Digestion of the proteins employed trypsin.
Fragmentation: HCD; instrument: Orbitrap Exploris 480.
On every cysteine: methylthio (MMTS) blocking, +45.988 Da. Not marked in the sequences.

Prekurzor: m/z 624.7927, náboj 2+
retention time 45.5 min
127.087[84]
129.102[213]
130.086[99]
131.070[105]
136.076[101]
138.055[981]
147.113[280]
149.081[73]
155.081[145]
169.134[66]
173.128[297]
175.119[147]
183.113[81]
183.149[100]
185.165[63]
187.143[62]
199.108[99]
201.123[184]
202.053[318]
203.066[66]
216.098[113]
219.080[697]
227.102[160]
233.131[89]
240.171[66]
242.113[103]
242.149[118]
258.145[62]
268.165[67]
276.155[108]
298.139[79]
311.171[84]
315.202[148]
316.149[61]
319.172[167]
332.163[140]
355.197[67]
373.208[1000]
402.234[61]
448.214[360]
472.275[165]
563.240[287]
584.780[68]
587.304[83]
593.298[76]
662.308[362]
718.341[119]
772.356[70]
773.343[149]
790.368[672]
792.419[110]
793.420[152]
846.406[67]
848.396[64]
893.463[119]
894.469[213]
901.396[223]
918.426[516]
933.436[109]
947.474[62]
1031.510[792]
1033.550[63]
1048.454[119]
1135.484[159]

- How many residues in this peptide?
  11 residues long.

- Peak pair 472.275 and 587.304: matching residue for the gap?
  With a residue mass of 115.027, aspartate (D) matches the gap of 115.029.

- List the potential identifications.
  LSDSQMDVPEK
Match probability: 0.99

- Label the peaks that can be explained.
  129.102 y1-H2O, 130.086 y1-NH3, 147.113 y1, 173.128 a2, 183.113 b2-H2O, 201.123 b2, 258.145 y2-H2O, 276.155 y2, 298.139 b3-H2O, 316.149 b3, 355.197 y3-H2O, 373.208 y3, 472.275 y4, 587.304 y5, 718.341 y6, 846.406 y7, 933.436 y8, 1048.454 y9, 1135.484 y10

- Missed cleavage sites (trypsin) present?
  No missed cleavages.

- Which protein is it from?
  Fe2OG dioxygenase domain-containing protein (AXG93_4689s1130, A0A176WKE4), residues 26 to 36.

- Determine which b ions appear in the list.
  b2 and b3.